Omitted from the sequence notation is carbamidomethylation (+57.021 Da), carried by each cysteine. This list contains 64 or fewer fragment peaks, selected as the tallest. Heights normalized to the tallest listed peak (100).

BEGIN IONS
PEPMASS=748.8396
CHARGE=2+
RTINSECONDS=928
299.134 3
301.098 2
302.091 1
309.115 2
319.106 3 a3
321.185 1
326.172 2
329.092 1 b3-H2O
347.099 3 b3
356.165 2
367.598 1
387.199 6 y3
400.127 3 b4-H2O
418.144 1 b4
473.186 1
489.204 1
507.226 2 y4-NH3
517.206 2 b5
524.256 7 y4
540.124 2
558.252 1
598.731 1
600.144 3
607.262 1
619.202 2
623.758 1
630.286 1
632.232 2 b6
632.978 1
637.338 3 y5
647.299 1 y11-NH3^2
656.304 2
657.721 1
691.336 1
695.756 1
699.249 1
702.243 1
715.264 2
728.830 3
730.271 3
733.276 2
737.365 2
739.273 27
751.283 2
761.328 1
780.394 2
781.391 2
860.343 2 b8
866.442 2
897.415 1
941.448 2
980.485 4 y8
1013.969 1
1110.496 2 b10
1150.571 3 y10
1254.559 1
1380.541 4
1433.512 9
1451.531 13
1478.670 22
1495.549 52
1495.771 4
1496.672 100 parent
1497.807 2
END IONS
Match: EGCAVDDLLHPDR
Probability correct: 90%
Elemental formula: C61H97N19O23S
Calculated mass: 1495.6725 Da
Precursor error: -5.3 ppm
Explained intensity: 42%
Cleavages seen: 7 of 12
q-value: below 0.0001
Taxon: Akkermansia muciniphila
Residues the ladder does not order: E1-C3, D7-L8, P11-R13

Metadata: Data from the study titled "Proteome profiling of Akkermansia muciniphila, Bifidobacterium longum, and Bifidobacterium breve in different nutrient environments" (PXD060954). In terms of species, the sample is from Akkermansia muciniphila ATCC BAA-835. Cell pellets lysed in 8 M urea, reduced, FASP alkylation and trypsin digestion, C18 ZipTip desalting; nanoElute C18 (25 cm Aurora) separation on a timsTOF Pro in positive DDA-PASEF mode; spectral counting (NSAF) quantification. Protein cleavage by trypsin. What were the spectra measured on? timsTOF Pro.